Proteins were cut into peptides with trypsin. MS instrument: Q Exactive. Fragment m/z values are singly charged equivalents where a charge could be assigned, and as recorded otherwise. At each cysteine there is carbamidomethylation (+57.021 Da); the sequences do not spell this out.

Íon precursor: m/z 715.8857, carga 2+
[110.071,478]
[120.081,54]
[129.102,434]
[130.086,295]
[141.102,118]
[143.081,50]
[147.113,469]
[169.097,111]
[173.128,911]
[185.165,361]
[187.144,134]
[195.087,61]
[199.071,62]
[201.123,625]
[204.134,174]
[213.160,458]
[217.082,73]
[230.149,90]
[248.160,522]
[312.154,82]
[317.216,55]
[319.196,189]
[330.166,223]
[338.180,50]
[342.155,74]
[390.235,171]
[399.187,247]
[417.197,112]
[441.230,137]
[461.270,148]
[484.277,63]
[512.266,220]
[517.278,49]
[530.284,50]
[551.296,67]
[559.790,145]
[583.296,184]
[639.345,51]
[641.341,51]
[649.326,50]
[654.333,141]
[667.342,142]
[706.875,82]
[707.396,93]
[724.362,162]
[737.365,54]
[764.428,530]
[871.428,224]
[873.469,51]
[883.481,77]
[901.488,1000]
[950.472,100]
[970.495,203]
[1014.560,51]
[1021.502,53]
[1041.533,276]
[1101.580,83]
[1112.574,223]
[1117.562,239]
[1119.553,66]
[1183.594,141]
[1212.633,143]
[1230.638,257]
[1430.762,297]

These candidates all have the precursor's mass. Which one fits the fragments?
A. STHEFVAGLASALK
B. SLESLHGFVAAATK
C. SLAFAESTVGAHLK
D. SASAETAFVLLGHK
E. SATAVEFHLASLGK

(B)
Per candidate, the matched b and y ions number 1 for A, 22 for B, 3 for C, 1 for D and 3 for E.

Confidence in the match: confident
Ion assignments: {"y1": 147.113, "y2": 248.160, "y3": 319.196, "y4": 390.235, "y5": 461.270, "y7": 707.396, "y8": 764.428, "y9": 901.488, "y10": 1014.560, "y11^2": 551.296, "y12": 1230.638, "b2": 201.123, "b3": 330.166, "b4": 417.197, "b5": 530.284, "b6": 667.342, "b7": 724.362, "b8": 871.428, "b9": 970.495, "b10": 1041.533, "b11": 1112.574, "b12": 1183.594, "y1-H2O": 129.102, "y1-NH3": 130.086, "y2-H2O": 230.149, "y9-H2O": 883.481, "y12-H2O": 1212.633, "b3-H2O": 312.154, "b4-H2O": 399.187, "b5-H2O": 512.266, "b6-H2O": 649.326, "b12-H2O^2": 583.296, "a2": 173.128, "a6": 639.345, "parent-H2O^2": 706.875, "parent": 1430.762, "AA internal": 143.081, "HG internal": 195.087, "ES-H2O internal": 199.071, "ES internal": 217.082, "SLH internal": 338.180, "HGF internal": 342.155, "imm. H": 110.071, "imm. F": 120.081}